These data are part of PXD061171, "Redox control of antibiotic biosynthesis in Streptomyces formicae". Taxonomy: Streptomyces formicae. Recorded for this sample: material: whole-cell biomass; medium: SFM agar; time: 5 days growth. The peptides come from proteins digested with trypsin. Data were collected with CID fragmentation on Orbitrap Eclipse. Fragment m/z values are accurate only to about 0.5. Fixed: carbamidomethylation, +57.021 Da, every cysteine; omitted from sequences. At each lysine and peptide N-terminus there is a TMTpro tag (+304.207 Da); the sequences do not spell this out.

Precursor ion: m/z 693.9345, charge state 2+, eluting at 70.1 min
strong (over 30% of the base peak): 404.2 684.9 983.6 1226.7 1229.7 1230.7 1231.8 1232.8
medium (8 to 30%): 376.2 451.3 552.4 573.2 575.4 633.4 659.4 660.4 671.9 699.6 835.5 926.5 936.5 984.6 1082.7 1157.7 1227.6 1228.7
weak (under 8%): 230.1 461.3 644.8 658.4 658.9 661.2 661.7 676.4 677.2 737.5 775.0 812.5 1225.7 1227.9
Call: VGGGIFTK
Assignment confidence: 99%
PTMs: only the fixed ones | Molecular formula: C52[13C]14H109N11[15N]4O16 | Calculated monoisotopic mass: 1385.8528 Da | Precursor mass error: +1.2 ppm | Matched intensity: 37% | Protein match: K(+)-insensitive pyrophosphate-energized proton pump (hppA, A0A291QC56) | Residues: 215-222
Fragment annotation: 451.3 y1; 552.4 y2; 699.6 y3; 812.5 y4; 926.5 y6; 983.6 y7; 404.2 b1; 461.3 b2; 575.4 b4; 835.5 b6; 936.5 b7; 376.2 a1; 684.9 parent-H2O^2; 984.6 y7 isotope